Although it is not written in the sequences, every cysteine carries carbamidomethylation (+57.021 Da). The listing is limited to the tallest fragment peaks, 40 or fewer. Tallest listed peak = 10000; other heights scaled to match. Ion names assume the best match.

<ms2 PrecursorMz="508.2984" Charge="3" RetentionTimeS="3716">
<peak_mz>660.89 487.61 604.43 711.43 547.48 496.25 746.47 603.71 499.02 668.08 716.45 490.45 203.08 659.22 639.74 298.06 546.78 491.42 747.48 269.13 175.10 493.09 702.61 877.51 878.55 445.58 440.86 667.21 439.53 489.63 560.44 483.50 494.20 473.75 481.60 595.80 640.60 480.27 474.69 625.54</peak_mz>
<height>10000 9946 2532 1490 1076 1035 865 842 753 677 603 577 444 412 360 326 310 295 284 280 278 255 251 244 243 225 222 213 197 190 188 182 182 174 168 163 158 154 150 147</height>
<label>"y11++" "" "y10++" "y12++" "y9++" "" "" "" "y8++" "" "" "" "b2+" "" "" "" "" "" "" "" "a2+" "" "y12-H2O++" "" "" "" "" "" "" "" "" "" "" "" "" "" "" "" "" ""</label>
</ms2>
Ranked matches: {"TTINPTNYTLLK[Label:13C(6)15N(2)]K[Label:13C(6)15N(2)]": "probable, 85%", "none of these": "outside chance, 15%"}
Modifications: a heavy SILAC label on K12 and a heavy SILAC label on K13 | Elemental formula: C56[13C]12H115N13[15N]4O21 | Theoretical neutral mass: 1521.8737 Da | Error: -0.2 ppm | Intensity explained: 45% | Backbone bonds with an ion: 5 of 12 | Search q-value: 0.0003 | Protein match: Uncharacterized protein (NWMN_1612, A0A0H3K914) | Residues: 2-14 | Measured neutral mass: 1521.873 Da

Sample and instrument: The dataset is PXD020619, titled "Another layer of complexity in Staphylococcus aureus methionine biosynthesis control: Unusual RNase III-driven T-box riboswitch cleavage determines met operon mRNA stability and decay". Sample from Staphylococcus aureus subsp. aureus str. Newman. Peptides were generated by digestion with trypsin. Fragmentation technique: CID. MS2 resolution: low (0.5 m/z tolerance).